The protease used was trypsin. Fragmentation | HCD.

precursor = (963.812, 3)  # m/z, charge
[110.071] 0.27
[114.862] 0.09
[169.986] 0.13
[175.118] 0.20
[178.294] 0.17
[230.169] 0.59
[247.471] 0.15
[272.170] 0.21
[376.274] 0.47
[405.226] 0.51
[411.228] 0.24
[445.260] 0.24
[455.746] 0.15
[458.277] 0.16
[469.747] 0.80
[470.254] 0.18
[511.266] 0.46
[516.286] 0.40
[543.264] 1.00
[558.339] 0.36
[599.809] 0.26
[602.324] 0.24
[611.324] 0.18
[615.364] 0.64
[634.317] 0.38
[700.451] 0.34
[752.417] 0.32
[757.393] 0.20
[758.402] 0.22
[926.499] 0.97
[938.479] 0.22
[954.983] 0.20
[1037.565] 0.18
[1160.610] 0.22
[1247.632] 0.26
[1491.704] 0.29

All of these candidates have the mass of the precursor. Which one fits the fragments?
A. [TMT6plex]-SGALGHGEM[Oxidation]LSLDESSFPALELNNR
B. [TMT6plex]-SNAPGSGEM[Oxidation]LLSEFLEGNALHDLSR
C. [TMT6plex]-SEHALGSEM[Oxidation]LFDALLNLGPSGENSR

A, that is, [TMT6plex]-SGALGHGEM[Oxidation]LSLDESSFPALELNNR. Matching the b and y ions to the spectrum gives 16 for A, 1 for B and 1 for C.

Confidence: high
Fragment matches:
175.118 → y1
516.286 → y4
758.402 → y6
926.499 → y8
1160.610 → y10
1247.632 → y11
1491.704 → y13
445.260 → b3
558.339 → b4
615.364 → b5
752.417 → b6
405.226 → b7 2+
938.479 → b8
469.747 → b8 2+
543.264 → b9 2+
599.809 → b10 2+
634.317 → b11-H2O 2+
110.071 → immonium H
230.169 → tag ion